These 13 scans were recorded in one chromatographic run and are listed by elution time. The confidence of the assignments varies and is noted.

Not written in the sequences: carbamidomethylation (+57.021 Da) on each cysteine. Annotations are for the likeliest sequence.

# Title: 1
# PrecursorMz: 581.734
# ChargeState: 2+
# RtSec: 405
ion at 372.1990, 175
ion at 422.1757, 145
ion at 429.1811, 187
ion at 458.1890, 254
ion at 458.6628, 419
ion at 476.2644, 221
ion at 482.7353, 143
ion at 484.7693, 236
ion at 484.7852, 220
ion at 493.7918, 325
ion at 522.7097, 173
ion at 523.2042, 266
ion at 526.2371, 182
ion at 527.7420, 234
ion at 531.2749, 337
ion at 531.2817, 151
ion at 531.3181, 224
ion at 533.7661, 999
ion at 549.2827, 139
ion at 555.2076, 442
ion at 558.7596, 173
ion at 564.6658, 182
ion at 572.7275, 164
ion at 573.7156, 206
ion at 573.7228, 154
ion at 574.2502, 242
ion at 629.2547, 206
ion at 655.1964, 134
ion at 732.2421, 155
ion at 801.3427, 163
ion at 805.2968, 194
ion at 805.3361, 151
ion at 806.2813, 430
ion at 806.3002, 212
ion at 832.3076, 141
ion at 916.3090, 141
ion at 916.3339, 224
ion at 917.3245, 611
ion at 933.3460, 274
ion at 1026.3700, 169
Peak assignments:
mz,ion
805.2968,y5
933.3460,y6
916.3339,y6-NH3
458.6628,y6-NH3^2+
572.7275,precursor-H2O^2+
Possible identities: {"TQQHYY[Phospho]DK": "low", "TQQHY[Phospho]YDK": "low"}

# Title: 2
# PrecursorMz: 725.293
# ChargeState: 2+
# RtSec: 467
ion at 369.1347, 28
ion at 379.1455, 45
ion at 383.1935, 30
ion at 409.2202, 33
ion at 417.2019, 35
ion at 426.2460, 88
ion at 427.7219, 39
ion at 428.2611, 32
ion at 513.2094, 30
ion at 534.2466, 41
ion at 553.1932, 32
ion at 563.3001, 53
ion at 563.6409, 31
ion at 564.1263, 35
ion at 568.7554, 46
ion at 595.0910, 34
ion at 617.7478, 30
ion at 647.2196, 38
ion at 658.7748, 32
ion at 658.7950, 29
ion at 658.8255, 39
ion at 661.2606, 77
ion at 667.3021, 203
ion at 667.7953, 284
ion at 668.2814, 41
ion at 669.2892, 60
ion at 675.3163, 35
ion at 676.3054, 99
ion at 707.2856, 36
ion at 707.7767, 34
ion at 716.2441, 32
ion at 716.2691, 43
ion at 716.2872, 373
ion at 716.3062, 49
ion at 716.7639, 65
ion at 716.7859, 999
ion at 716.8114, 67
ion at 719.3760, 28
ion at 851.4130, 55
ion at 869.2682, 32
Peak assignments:
mz,ion
426.2460,y4
563.3001,y5
851.4130,y9
534.2466,y11^2+
617.7478,y12^2+
661.2606,y13^2+
409.2202,y4-NH3
417.2019,y9-H2O^2+
568.7554,y12-H3PO4^2+
869.2682,b9-H2O
676.3054,precursor-H3PO4^2+
716.2872,precursor-H2O^2+
716.7859,precursor-NH3^2+
Possible identities: {"QSS[Phospho]TDSSGGHPGPR": "moderate", "QSST[Phospho]DSSGGHPGPR": "very low"}

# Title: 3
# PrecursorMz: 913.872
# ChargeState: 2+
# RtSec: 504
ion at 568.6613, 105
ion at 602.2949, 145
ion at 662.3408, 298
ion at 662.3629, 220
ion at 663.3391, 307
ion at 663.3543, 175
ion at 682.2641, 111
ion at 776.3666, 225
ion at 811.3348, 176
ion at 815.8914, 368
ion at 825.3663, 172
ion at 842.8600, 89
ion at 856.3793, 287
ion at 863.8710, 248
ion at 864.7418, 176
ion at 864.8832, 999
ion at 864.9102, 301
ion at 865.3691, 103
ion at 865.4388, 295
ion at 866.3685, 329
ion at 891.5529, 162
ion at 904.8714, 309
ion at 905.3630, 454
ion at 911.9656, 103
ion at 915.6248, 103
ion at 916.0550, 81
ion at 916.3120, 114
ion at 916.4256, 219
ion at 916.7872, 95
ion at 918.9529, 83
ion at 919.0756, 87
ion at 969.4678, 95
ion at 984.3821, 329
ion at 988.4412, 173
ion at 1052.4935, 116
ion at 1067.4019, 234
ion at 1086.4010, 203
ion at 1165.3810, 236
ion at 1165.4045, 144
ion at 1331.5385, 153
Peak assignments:
mz,ion
662.3408,y6
682.2641,b5
984.3821,b9
1165.3810,b10
825.3663,y7-H2O
1067.4019,b10-H3PO4
864.8832,precursor-H3PO4^2+
904.8714,precursor-H2O^2+
905.3630,precursor-NH3^2+
Possible identities: {"KRDS[Phospho]DAGSST[Phospho]PTTSTR": "very low", "KRDSDAGS[Phospho]ST[Phospho]PTTSTR": "very low", "KRDSDAGSS[Phospho]T[Phospho]PTTSTR": "very low"}

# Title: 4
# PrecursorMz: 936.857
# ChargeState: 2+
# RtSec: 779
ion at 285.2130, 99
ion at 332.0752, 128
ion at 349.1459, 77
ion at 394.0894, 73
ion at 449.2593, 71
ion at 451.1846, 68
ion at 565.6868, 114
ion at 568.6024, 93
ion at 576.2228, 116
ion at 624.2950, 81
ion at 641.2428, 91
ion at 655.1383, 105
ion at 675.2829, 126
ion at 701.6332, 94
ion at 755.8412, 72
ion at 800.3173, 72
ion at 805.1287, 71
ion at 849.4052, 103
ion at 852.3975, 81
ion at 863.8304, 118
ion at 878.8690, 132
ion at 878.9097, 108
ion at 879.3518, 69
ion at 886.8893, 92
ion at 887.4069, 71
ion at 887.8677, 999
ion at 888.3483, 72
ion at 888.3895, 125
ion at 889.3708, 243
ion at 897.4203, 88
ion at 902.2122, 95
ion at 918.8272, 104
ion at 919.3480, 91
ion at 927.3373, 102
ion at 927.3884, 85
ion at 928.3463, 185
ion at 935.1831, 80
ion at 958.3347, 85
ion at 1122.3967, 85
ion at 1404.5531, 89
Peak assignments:
mz,ion
624.2950,y5
576.2228,b10-H3PO4^2+
887.8677,precursor-H3PO4^2+
928.3463,precursor-NH3^2+
Possible identities: {"RKPS[Phospho]TS[Phospho]DDSDSNFEK": "very low", "RKPSTS[Phospho]DDS[Phospho]DSNFEK": "very low", "RKPS[Phospho]TSDDS[Phospho]DSNFEK": "very low", "RKPST[Phospho]S[Phospho]DDSDSNFEK": "very low"}

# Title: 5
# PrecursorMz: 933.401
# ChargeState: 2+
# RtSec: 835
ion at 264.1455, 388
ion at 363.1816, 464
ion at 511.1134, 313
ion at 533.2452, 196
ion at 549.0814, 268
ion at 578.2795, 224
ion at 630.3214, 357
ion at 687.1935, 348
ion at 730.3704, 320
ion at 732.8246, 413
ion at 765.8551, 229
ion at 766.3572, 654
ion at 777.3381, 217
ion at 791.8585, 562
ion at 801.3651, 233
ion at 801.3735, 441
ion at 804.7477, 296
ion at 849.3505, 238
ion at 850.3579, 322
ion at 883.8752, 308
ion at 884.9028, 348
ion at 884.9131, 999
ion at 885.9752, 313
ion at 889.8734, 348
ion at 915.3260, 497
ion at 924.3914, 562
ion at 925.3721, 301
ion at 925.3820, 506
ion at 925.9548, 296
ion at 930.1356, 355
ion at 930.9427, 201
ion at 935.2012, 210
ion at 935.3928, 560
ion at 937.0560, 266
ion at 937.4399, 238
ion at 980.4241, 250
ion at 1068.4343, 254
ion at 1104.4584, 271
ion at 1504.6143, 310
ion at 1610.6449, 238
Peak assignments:
mz,ion
363.1816,y3
578.2795,y5
980.4241,y9
765.8551,y15^2+
849.3505,y16^2+
630.3214,b7-H3PO4
924.3914,precursor-H2O^2+
Possible identities: {"APS[Phospho]PPPTASNSSNSQSEK": "low", "APSPPPTAS[Phospho]NSSNSQSEK": "very low", "APSPPPT[Phospho]ASNSSNSQSEK": "very low"}

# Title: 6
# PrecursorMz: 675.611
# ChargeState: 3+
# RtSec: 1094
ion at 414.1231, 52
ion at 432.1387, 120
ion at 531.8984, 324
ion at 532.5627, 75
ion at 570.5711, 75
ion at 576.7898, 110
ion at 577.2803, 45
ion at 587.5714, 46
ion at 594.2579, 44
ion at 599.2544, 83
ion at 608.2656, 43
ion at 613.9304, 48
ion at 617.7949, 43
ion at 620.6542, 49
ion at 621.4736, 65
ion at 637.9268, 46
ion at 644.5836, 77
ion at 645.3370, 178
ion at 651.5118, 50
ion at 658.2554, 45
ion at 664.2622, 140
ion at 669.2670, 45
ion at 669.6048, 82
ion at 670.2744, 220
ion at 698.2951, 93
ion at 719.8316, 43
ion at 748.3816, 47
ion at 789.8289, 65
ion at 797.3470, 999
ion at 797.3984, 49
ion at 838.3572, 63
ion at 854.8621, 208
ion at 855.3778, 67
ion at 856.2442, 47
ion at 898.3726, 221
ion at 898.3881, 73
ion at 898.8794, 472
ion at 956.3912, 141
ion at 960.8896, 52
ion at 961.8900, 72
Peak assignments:
mz,ion
645.3370,y5
576.7898,y10^2+
698.2951,y11^2+
797.3470,y13^2+
854.8621,y14^2+
898.3726,y15^2+
599.2544,y15^3+
432.1387,b4
414.1231,b4-H2O
856.2442,b7-NH3
669.6048,precursor-H2O^3+
898.8794,y15^2+ isotope
Possible identities: {"NDSDPTY[Phospho]GQQGHPNTWK": "high"}

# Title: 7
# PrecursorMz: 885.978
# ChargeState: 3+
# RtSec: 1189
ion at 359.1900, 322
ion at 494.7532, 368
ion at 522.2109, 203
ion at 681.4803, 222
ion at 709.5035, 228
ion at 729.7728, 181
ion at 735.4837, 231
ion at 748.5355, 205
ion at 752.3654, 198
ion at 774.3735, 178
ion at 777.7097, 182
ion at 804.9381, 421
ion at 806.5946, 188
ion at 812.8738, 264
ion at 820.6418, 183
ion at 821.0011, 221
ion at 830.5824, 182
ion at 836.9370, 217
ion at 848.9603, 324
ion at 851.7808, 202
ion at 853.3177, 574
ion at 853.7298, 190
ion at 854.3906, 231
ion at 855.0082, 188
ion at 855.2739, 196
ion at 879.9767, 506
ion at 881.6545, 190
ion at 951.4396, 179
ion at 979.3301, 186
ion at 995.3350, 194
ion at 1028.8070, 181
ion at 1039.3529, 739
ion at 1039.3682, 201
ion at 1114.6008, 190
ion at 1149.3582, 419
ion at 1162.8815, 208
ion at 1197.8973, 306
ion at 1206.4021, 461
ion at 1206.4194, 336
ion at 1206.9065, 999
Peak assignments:
mz,ion
359.1900,y3
1039.3529,y16^2+
1162.8815,y18^2+
1206.4021,y19^2+
1149.3582,b18^2+
1197.8973,b19^2+
1206.4194,b20-H3PO4^2+
853.3177,precursor-H3PO4^3+
879.9767,precursor-H2O^3+
1206.9065,y19^2+ isotope
Possible identities: {"IMSCSPDTQCS[Phospho]RDHS[Phospho]MEDPDK": "low", "IMSCSPDT[Phospho]QCSRDHS[Phospho]MEDPDK": "very low", "IMSCSPDT[Phospho]QCS[Phospho]RDHSMEDPDK": "very low", "IMSCS[Phospho]PDTQCSRDHS[Phospho]MEDPDK": "very low"}

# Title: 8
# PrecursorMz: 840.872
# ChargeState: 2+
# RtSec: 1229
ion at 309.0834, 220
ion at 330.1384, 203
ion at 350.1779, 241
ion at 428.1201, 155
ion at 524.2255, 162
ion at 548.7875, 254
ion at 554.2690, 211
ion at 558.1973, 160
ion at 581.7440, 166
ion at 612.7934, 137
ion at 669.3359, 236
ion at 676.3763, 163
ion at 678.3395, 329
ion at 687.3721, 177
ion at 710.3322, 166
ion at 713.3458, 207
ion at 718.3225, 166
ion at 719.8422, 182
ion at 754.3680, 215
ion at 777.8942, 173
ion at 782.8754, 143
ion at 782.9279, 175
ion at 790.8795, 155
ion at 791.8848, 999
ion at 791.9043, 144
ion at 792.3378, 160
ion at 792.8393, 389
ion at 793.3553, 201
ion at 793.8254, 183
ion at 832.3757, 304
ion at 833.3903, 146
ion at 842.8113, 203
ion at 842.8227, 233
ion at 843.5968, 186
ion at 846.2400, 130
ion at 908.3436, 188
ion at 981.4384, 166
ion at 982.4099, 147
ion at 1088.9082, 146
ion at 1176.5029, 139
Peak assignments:
mz,ion
687.3721,y6
718.3225,y12^2+
669.3359,y12-H3PO4^2+
791.8848,precursor-H3PO4^2+
832.3757,precursor-NH3^2+
Possible identities: {"SASPYPSHS[Phospho]LSSPQR": "very low", "SASPYPS[Phospho]HSLSSPQR": "very low", "SASPYPSHSLSS[Phospho]PQR": "very low"}

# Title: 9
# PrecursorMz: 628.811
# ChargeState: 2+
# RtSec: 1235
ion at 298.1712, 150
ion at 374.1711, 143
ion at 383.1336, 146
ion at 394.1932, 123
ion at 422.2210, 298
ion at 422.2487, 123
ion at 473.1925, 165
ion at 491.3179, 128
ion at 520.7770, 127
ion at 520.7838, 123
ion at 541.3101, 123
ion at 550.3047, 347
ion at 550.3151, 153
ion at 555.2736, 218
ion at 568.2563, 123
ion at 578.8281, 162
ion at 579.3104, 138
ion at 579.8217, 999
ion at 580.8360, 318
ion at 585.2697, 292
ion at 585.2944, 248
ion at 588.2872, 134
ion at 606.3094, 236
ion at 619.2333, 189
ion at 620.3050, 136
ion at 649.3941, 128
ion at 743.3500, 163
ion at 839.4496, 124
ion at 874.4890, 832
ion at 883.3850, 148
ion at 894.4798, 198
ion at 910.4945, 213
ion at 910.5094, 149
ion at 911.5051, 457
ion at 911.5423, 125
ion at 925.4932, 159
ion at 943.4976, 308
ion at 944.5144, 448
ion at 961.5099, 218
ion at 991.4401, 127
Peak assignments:
mz,ion
422.2210,y4
874.4890,y8
585.2944,y10^2+
383.1336,b3
943.4976,y9-H3PO4
991.4401,b9-H2O
579.8217,precursor-H3PO4^2+
620.3050,precursor-NH3^2+
Possible identities: {"SKS[Phospho]PEILSSTK": "low", "S[Phospho]KSPEILSSTK": "very low"}

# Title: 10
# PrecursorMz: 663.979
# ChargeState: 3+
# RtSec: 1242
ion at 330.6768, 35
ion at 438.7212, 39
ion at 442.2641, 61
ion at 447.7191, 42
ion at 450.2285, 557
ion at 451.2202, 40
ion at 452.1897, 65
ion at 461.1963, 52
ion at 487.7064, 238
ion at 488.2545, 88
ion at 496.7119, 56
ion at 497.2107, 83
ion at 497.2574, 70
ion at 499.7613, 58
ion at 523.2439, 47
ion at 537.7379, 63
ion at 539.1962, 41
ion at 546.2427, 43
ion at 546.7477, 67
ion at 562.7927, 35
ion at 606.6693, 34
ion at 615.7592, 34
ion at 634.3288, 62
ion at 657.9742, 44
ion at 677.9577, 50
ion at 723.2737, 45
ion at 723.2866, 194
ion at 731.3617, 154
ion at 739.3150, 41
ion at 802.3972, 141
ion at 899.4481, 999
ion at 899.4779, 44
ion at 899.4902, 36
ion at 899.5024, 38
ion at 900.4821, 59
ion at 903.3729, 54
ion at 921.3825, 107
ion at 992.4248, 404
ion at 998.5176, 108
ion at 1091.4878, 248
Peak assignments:
mz,ion
442.2641,y4
731.3617,y7
802.3972,y8
899.4481,y9
450.2285,y9^2+
998.5176,y10
499.7613,y10^2+
634.3288,y13^2+
539.1962,b4
723.2866,b6
921.3825,b8
461.1963,b8^2+
992.4248,b9
496.7119,b9^2+
1091.4878,b10
546.2427,b10^2+
903.3729,b8-H2O
452.1897,b8-H2O^2+
447.7191,b9-H3PO4^2+
487.7064,b9-H2O^2+
497.2574,b10-H3PO4^2+
537.7379,b10-NH3^2+
657.9742,precursor-H2O^3+
Possible identities: {"RS[Phospho]SQPSPTAVPASDSPPTK": "very low", "RSS[Phospho]QPSPTAVPASDSPPTK": "very low", "RSSQPS[Phospho]PTAVPASDSPPTK": "very low"}

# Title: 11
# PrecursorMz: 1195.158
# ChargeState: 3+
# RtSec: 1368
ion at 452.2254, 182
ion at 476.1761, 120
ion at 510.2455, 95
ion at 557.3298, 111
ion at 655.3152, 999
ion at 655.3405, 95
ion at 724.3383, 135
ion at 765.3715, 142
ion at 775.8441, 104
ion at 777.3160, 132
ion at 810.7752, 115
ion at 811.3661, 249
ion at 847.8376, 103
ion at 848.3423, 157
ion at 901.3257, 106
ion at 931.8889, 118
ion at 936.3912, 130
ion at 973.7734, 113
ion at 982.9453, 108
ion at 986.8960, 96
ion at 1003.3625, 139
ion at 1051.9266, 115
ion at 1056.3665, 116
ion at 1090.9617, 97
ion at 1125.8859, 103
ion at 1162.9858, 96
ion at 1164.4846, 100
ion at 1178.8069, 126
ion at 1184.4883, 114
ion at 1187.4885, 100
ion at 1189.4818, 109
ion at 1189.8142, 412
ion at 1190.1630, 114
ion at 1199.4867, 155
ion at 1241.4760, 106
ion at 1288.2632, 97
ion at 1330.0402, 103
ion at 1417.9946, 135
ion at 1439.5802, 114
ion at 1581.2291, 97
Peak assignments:
mz,ion
452.2254,y4
724.3383,y7
811.3661,y8
847.8376,y16^2+
1199.4867,y23^2+
476.1761,b5-NH3
1189.4818,precursor-NH3^3+
848.3423,y16^2+ isotope
1189.8142,precursor-NH3^3+ isotope
Possible identities: {"QGGYSQSNYNSPGSGQNYSGPPSSY[Phospho]QSSQGGYGR": "very low", "QGGYSQSNYNSPGSGQNYSGPPSS[Phospho]YQSSQGGYGR": "very low", "QGGYSQSNYNSPGSGQNY[Phospho]SGPPSSYQSSQGGYGR": "very low"}

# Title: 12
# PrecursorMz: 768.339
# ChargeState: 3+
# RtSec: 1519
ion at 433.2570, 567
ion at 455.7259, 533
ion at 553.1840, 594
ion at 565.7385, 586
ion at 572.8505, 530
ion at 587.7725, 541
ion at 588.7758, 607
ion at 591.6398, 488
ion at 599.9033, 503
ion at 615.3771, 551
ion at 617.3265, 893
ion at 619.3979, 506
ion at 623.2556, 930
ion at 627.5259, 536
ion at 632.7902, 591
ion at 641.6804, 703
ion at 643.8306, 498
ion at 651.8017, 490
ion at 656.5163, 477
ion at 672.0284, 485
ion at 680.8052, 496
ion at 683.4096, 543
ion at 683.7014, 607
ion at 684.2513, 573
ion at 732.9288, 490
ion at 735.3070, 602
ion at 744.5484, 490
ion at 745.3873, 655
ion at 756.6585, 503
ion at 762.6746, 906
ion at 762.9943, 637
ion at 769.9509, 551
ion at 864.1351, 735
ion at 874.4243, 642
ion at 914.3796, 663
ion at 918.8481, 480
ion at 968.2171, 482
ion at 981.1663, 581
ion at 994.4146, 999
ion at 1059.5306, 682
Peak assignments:
mz,ion
617.3265,y6
745.3873,y7
874.4243,y8
587.7725,y11^2+
651.8017,y12^2+
914.3796,b8
Possible identities: {"RDSLGAY[Phospho]ASQDANEQGQDLGK": "high"}

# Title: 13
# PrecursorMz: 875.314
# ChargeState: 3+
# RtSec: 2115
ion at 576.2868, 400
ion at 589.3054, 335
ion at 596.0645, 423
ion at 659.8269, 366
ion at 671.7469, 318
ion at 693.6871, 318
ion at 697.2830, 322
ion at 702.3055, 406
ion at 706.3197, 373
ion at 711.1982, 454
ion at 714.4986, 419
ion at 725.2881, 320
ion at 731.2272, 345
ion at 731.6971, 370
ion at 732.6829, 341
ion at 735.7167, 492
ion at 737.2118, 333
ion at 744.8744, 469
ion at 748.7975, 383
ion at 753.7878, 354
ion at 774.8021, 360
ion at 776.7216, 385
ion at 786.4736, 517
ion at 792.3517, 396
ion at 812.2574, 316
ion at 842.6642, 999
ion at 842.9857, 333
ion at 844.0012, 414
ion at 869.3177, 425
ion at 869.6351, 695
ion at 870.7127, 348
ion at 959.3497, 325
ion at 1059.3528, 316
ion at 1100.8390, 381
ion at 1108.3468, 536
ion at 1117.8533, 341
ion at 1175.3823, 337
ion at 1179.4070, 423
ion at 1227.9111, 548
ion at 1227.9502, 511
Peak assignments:
mz,ion
1175.3823,y19-NH3^2+
1227.9502,y21-H3PO4^2+
1108.3468,b19-H2O^2+
842.6642,precursor-H3PO4^3+
869.3177,precursor-H2O^3+
869.6351,precursor-NH3^3+
Possible identities: {"AVSGY[Phospho]QSHDDSSDNSECS[Phospho]FPFK": "very low", "AVSGYQSHDDSSDNS[Phospho]ECS[Phospho]FPFK": "very low", "AVSGYQS[Phospho]HDDSSDNSECS[Phospho]FPFK": "very low", "AVSGYQSHDDS[Phospho]SDNSECS[Phospho]FPFK": "very low"}

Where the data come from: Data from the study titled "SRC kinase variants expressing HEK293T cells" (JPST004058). This sample is of Homo sapiens origin. Experimental condition: strain: HEK293T; material: cell lysate; extract: TiO2 phosphopeptide enrichment. The digest was prepared with trypsin.